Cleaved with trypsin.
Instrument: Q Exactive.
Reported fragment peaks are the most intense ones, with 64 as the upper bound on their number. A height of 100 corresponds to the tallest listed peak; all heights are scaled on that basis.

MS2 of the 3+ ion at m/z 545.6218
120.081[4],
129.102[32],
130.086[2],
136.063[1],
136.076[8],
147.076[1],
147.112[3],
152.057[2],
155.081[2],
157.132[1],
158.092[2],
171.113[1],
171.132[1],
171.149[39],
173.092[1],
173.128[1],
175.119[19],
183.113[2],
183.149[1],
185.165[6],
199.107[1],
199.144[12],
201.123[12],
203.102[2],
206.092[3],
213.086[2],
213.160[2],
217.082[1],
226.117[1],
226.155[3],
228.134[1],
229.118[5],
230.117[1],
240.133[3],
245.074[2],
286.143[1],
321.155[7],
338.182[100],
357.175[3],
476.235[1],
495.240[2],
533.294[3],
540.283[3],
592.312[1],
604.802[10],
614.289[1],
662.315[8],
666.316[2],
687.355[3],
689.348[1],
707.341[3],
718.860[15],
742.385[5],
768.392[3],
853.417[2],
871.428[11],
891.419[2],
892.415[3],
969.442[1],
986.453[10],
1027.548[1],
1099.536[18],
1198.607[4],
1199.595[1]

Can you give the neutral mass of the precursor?
M = (m/z − 1.00728) × 3 = 1633.844 Da.

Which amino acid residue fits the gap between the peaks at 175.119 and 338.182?
Subtraction gives 163.063, which matches the residue mass of tyrosine (Y) (163.063).

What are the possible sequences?
VVLDEKERGGVDYR, probability 99%

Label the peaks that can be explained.
338.182: y2 | 171.149: a2 | 175.119: y1 | 718.860: y12^2 | 199.144: b2 | 201.123: int LD-CO | 604.802: y10^2 | 136.076: imm. Y | 662.315: y11^2 | 321.155: y2-NH3 | 185.165: int VL-CO | 229.118: int LD | 540.283: y9^2 | 768.392: y13^2 | 533.294: b10-H2O^2 | 158.092: y1-NH3 | 213.160: int VL | 666.316: y6 | 245.074: int DE | 217.082: int DE-CO | 476.235: y8^2